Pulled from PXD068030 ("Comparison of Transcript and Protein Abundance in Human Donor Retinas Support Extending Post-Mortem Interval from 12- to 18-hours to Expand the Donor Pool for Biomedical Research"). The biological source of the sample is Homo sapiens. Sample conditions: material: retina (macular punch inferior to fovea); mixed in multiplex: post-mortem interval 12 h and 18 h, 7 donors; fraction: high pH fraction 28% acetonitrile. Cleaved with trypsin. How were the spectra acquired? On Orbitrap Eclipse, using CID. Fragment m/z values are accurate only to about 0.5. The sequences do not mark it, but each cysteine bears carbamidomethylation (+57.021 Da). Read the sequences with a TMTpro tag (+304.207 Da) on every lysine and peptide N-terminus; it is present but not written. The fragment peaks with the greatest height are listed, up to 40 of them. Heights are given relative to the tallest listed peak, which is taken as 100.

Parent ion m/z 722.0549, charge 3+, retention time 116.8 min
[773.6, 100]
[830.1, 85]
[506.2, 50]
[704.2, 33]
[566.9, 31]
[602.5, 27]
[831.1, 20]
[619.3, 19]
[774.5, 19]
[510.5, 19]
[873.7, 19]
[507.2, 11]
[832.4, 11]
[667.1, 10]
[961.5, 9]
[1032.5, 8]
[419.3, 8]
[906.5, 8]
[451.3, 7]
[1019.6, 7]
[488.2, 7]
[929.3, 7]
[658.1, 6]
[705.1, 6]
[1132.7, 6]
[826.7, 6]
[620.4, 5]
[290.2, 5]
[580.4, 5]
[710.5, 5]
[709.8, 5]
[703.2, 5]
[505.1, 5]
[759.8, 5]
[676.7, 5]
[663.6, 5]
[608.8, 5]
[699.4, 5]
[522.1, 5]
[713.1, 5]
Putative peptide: LELMDIIAENVLSEDR
Confidence: 0.99
Also possible: nothing close
Calculated monoisotopic mass: 2163.1418 Da | Error: +0.5 ppm | Bond coverage: 9 of 15 | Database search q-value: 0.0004 | Source protein: Vacuolar protein sorting-associated protein 33A (VPS33A, Q96AX1) | Species: Homo sapiens | Stretches of unproven order: L1-D5, N10-V11, D15-R16
Ions assigned: 290.2 = y2, 419.3 = y3, 506.2 = y4, 619.3 = y5, 832.4 = y7, 961.5 = y8, 1032.5 = y9, 906.5 = b5, 1019.6 = b6, 510.5 = b6(2+), 1132.7 = b7, 566.9 = b7(2+), 602.5 = b8(2+), 667.1 = b9(2+), 773.6 = b11(2+), 830.1 = b12(2+), 873.7 = b13(2+), 488.2 = y4-H2O, 507.2 = y4 13C, 620.4 = y5 13C